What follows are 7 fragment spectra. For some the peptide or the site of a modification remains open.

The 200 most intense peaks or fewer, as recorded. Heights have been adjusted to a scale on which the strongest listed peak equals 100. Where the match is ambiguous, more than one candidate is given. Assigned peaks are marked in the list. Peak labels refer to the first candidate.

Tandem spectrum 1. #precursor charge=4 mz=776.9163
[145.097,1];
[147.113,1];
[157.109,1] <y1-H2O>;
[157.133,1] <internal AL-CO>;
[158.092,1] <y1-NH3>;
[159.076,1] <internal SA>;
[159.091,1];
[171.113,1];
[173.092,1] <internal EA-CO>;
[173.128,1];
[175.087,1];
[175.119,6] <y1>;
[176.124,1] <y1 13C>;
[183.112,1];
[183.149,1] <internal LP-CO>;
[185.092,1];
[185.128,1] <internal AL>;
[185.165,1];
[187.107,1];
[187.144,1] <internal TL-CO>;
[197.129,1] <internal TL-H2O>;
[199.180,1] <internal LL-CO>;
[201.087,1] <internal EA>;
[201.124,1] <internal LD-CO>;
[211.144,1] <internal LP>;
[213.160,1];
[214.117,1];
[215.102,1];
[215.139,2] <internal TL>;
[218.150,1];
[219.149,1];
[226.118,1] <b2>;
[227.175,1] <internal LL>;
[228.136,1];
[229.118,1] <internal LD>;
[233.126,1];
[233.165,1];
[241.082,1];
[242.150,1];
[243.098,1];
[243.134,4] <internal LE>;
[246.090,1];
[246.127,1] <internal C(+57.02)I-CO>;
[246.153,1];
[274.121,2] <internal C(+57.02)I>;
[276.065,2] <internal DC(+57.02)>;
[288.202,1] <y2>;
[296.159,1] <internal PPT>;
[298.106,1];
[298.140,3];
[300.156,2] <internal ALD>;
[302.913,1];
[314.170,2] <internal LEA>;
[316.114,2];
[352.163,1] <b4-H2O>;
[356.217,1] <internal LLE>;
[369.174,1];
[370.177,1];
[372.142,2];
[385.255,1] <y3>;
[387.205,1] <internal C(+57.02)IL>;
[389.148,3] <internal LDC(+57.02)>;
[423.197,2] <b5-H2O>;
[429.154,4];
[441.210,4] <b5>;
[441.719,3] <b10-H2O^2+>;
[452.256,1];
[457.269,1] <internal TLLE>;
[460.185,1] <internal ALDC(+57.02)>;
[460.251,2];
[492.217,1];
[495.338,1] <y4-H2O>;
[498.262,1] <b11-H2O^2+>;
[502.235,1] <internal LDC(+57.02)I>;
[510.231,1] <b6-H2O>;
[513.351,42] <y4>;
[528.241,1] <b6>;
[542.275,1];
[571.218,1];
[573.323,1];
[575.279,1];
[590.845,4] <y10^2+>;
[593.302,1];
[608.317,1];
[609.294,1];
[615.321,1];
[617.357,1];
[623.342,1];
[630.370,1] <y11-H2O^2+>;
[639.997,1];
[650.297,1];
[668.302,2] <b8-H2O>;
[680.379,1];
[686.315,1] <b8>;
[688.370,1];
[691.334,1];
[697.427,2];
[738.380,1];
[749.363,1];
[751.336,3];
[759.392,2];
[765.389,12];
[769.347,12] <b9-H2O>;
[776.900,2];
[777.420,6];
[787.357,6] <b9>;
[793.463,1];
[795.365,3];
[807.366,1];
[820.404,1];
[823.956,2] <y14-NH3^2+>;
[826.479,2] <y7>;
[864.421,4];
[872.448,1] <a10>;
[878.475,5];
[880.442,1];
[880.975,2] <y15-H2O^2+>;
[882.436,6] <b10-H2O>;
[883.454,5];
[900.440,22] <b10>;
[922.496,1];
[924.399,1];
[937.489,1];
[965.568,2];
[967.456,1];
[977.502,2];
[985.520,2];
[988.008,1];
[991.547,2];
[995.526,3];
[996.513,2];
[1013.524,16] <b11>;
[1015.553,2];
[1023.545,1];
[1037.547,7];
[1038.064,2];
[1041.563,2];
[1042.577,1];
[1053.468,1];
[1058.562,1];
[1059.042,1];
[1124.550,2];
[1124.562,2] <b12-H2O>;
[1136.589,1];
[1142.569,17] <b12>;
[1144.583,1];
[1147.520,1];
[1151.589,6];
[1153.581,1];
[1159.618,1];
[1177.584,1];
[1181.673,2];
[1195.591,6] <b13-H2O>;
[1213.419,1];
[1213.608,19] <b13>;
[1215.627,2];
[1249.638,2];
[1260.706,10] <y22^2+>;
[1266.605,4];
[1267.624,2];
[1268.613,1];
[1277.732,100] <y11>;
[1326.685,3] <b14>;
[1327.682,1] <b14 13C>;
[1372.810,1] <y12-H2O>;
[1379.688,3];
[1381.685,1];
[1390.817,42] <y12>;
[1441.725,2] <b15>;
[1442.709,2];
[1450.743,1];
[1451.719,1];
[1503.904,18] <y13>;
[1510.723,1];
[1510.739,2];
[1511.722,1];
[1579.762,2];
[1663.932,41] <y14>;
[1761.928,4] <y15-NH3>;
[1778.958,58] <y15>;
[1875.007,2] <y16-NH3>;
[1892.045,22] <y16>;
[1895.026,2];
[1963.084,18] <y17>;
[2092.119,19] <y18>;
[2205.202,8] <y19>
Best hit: KD(-18.01)GSASGTTLLEALDC(+57.02)ILPPTRPTDKPLR
P(correct): 0.55
Next best: KDGS(-18.01)ASGTTLLEALDC(+57.02)ILPPTRPTDKPLR (0.25); another sequence or form (0.20)
The fragments leave the site open.
Observed mass: 3103.636 Da

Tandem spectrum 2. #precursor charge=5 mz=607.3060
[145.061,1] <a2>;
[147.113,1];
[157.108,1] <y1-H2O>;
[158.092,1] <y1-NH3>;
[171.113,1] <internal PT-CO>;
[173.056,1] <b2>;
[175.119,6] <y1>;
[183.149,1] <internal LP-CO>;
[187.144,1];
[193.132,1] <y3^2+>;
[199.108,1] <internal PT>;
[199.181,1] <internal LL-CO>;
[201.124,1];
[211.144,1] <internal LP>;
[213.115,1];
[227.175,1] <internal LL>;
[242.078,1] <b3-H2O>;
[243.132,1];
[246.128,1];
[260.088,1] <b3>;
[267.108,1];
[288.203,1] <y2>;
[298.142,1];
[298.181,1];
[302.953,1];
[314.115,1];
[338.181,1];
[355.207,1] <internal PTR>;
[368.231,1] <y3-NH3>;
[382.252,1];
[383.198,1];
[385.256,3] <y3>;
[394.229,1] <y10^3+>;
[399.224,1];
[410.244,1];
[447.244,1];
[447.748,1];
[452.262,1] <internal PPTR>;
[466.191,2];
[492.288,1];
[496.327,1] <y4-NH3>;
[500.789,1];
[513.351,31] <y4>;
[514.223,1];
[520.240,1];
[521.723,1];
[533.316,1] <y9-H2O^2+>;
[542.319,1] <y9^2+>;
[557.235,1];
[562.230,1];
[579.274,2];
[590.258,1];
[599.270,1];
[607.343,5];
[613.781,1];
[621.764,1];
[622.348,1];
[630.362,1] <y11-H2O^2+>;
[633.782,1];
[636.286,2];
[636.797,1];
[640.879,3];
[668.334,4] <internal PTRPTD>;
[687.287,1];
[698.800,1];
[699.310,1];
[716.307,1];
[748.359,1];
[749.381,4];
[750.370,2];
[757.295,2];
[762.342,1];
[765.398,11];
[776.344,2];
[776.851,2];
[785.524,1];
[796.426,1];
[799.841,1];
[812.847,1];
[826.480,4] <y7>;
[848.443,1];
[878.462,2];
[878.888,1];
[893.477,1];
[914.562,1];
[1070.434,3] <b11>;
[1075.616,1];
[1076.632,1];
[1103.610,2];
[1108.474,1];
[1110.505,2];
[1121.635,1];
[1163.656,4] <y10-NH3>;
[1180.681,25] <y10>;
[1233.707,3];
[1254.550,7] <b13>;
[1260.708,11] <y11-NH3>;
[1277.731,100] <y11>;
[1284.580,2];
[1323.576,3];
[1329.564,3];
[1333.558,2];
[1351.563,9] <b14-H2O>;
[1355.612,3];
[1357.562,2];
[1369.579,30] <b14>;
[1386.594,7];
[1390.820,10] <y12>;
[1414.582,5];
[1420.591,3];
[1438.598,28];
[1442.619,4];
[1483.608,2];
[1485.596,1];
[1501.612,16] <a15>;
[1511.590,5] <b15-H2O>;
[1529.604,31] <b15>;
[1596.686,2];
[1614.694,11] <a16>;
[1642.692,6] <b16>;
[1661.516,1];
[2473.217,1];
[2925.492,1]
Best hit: DGSASGTTLLEALDC(+57.02)ILPPTRPTDKPLR with a calcium ion in place of two protons (+37.947 Da) (unlocalised)
P(correct): 0.40
Next best: another sequence or form (0.60)
Observed mass: 3031.494 Da

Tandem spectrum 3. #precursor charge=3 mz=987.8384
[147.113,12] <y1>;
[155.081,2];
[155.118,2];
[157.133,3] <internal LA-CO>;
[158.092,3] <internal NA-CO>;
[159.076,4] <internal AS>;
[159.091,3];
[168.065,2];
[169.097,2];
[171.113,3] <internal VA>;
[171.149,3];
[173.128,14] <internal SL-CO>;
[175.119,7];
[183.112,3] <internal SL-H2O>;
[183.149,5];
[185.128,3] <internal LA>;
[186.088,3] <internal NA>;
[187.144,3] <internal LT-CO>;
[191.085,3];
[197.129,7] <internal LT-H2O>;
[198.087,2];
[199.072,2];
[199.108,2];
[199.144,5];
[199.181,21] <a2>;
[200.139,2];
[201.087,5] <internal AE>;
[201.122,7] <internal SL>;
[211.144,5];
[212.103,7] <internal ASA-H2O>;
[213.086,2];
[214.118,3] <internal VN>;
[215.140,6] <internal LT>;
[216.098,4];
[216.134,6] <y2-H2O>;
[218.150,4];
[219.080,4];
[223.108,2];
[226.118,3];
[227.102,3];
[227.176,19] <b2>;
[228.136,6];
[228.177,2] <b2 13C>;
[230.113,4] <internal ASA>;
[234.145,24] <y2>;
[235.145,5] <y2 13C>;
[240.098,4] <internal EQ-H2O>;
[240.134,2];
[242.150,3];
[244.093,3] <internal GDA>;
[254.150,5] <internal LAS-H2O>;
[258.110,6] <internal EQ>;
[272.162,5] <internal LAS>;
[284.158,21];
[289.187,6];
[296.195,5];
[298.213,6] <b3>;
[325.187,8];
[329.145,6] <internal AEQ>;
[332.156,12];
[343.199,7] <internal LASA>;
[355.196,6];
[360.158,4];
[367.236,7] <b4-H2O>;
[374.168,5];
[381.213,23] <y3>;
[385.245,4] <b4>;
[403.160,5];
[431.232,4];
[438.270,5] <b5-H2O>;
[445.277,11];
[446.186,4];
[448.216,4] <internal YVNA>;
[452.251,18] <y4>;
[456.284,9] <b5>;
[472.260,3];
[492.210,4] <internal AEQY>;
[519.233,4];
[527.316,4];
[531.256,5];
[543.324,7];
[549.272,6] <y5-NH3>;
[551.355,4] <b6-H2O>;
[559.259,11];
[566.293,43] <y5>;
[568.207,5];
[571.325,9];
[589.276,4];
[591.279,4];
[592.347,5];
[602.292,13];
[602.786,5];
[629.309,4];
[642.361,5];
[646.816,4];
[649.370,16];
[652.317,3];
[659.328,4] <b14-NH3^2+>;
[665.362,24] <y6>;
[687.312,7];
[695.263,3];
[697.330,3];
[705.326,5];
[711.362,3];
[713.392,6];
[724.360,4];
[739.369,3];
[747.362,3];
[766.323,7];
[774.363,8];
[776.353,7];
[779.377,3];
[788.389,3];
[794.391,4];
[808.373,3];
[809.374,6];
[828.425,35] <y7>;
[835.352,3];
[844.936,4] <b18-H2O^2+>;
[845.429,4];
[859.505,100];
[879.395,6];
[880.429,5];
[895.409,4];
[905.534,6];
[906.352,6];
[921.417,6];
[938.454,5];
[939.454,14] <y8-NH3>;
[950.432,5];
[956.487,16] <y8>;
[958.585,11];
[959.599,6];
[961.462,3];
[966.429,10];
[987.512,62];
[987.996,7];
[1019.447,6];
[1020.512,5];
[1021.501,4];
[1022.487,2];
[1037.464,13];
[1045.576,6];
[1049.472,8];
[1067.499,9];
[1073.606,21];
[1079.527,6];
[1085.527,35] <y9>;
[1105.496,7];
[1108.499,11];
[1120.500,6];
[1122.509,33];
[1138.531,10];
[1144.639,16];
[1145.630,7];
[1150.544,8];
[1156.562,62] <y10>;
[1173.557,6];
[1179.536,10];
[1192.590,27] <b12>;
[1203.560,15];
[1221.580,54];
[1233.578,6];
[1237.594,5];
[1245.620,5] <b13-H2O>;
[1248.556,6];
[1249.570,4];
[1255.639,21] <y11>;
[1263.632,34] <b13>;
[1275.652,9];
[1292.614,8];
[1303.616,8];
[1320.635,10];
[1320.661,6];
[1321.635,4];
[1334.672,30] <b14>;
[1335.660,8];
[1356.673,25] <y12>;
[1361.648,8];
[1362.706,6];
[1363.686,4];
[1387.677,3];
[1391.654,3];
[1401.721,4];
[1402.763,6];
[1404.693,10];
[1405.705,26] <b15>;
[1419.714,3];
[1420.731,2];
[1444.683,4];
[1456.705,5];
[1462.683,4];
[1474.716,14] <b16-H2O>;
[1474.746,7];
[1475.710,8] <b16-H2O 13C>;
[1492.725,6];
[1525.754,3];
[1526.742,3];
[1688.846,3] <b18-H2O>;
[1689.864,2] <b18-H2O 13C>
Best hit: ILASALAQHN(+0.98)GDAAASLTVAEQYVNAFSK
P(correct): 0.90
Backbone bonds with an ion: 20 of 28 | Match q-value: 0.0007 | Observed mass: 2960.493 Da

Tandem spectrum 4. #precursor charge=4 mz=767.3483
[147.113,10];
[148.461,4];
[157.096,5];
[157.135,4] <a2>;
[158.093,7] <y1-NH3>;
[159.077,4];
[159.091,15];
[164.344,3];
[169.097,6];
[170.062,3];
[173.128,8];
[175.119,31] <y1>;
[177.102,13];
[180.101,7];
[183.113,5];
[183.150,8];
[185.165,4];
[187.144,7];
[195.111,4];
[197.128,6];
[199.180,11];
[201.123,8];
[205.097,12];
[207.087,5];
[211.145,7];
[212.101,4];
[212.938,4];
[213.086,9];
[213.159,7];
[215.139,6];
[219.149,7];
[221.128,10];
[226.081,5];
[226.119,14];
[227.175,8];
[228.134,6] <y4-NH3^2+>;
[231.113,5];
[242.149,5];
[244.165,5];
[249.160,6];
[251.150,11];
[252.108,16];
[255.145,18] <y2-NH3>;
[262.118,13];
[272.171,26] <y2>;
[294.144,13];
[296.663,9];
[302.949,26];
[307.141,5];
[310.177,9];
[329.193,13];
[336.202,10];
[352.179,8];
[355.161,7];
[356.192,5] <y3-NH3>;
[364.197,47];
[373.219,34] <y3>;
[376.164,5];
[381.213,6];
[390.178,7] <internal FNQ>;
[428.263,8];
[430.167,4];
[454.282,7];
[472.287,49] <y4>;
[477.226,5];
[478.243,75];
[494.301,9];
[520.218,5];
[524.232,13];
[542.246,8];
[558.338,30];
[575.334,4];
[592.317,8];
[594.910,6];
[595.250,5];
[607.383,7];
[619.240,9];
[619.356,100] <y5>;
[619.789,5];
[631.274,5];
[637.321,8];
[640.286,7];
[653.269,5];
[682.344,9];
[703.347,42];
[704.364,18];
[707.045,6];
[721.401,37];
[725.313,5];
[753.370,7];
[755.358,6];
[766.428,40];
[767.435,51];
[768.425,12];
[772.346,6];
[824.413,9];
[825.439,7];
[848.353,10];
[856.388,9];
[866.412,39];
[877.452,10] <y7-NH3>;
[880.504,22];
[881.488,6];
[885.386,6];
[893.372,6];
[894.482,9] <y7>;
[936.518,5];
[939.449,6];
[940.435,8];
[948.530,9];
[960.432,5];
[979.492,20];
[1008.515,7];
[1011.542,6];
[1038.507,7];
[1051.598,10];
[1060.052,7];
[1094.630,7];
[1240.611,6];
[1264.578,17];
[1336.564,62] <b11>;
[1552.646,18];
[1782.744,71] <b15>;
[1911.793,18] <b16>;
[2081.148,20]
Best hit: ALHNPQY(+79.97)IFGDFSPDEFNQFFVTPR
P(correct): 0.80
Next best: ALHNPQYIFGDFS(+79.97)PDEFNQFFVTPR (0.05); another sequence or form (0.15)
The fragments leave the site open.
Observed mass: 3065.364 Da

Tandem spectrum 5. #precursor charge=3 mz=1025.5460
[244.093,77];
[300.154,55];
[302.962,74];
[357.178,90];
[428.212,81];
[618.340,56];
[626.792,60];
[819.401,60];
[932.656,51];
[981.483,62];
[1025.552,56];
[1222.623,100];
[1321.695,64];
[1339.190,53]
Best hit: not identified
Observed mass: 3073.616 Da

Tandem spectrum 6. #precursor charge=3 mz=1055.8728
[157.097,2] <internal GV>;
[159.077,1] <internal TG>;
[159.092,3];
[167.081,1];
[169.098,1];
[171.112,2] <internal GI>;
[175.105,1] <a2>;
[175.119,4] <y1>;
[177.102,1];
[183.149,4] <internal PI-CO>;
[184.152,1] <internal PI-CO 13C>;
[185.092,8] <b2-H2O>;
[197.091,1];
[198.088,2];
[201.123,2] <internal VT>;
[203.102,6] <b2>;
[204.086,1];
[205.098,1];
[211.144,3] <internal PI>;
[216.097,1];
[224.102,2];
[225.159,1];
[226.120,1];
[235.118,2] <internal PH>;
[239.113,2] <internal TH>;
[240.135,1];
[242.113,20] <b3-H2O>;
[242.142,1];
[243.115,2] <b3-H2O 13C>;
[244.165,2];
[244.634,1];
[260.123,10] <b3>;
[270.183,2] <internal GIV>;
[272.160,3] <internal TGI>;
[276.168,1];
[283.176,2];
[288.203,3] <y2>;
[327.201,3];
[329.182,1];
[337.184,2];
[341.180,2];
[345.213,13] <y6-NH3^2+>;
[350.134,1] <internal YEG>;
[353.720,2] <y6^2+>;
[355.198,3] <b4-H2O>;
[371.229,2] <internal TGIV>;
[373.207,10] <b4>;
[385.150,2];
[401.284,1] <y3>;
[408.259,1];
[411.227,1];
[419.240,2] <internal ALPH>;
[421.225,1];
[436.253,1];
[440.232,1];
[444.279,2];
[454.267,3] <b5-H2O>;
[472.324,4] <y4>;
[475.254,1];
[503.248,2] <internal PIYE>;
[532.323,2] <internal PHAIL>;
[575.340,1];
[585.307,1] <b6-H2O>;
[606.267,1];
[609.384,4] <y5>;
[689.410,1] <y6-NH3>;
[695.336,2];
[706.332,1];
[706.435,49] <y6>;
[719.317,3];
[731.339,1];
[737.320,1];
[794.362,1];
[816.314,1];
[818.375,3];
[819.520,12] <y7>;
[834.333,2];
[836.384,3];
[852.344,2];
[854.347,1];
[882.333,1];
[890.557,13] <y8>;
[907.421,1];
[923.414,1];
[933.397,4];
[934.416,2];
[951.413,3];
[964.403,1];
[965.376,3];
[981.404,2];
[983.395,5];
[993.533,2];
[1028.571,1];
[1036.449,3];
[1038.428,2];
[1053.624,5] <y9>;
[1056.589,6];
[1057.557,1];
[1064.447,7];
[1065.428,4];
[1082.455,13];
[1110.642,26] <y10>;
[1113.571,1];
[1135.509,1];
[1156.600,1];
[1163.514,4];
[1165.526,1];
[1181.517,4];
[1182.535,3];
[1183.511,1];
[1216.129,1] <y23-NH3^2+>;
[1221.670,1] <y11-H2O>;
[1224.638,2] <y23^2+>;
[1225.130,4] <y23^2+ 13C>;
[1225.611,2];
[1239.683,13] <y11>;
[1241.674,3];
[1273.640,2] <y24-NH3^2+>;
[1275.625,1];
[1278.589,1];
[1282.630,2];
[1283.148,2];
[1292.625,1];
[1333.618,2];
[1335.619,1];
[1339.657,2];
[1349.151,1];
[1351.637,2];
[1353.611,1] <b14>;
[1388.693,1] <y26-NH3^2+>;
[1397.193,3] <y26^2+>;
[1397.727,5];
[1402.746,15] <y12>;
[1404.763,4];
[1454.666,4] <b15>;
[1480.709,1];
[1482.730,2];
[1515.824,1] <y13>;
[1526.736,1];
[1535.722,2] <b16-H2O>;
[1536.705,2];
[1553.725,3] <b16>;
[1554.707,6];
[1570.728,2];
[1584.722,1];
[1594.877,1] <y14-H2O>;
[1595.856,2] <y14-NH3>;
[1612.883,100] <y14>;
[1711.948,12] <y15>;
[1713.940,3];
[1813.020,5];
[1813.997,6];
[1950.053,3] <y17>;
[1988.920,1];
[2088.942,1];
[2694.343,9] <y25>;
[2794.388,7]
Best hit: TTGIVMDSGD(-18.01)GVTHTVPIYEGYALPHAILR
P(correct): 0.55
Next best: TTGIVMDS(-18.01)GDGVTHTVPIYEGYALPHAILR (0.25); TTGIVMDSGDGVT(-18.01)HTVPIYEGYALPHAILR (0.05); another sequence or form (0.15)
The fragments leave the site open.
Observed mass: 3164.597 Da

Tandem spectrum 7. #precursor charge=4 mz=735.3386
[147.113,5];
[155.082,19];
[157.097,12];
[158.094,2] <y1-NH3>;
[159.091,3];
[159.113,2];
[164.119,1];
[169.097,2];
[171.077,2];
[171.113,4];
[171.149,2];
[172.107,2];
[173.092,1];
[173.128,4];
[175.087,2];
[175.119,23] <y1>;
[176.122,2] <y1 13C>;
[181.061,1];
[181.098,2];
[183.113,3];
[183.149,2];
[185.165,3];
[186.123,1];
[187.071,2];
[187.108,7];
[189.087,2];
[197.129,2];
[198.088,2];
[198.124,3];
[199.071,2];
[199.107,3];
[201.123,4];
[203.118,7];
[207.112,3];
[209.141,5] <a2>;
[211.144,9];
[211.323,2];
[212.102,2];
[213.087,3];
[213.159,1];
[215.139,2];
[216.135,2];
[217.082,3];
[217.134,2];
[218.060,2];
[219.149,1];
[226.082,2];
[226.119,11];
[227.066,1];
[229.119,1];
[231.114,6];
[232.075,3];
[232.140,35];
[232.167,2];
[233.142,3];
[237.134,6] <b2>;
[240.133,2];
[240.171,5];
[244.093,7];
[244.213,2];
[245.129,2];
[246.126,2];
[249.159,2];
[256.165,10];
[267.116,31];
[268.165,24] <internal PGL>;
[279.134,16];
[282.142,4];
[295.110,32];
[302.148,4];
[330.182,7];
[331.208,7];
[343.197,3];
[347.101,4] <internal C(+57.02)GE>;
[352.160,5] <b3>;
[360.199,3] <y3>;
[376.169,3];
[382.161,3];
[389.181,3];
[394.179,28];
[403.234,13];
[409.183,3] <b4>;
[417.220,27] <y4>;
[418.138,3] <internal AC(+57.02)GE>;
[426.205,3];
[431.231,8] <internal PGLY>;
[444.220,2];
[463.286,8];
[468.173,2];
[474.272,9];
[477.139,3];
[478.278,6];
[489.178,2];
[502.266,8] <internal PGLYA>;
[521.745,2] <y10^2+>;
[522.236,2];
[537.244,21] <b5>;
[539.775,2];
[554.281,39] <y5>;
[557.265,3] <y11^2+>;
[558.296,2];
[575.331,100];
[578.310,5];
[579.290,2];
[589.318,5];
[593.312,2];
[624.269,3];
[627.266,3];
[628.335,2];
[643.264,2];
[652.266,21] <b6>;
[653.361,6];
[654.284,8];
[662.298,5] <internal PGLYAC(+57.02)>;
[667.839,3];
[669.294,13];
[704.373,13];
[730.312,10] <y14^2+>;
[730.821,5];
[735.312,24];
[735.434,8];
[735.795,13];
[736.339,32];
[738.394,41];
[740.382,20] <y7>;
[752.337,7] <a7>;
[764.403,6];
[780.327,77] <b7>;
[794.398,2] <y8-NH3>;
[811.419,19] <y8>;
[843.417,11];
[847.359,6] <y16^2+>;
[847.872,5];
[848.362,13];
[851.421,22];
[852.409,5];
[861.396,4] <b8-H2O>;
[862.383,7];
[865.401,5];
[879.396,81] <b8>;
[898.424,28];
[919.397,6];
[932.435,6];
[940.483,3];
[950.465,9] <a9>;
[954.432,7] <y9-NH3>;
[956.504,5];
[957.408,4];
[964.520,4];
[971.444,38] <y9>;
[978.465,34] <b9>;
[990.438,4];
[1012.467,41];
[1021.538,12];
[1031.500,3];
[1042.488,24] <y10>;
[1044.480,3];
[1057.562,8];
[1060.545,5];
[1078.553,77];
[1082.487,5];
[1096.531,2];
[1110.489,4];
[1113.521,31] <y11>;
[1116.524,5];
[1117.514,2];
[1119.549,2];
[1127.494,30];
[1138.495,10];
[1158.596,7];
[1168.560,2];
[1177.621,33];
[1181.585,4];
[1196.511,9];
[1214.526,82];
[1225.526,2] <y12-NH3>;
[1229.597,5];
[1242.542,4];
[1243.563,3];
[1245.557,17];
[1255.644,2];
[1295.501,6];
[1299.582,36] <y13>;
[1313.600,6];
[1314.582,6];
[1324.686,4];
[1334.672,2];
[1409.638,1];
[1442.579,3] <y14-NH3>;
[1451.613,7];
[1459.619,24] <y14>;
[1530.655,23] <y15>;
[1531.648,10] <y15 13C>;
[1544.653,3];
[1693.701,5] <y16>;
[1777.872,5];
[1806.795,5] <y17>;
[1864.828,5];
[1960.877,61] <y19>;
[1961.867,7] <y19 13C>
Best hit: HVN(+0.98)GQDQVVPGLYAC(+57.02)GEAAC(+57.02)ASVHGANR
P(correct): 0.98
Backbone bonds with an ion: 22 of 27 | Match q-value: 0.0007 | Observed mass: 2937.325 Da

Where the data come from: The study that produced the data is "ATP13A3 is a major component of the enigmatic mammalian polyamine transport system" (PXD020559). This sample is of Cricetulus griseus origin. Digested with trypsin. Instrument of acquisition: Q Exactive HF. Multiply charged fragments may be listed at their singly charged m/z, since the data were charge-deconvoluted.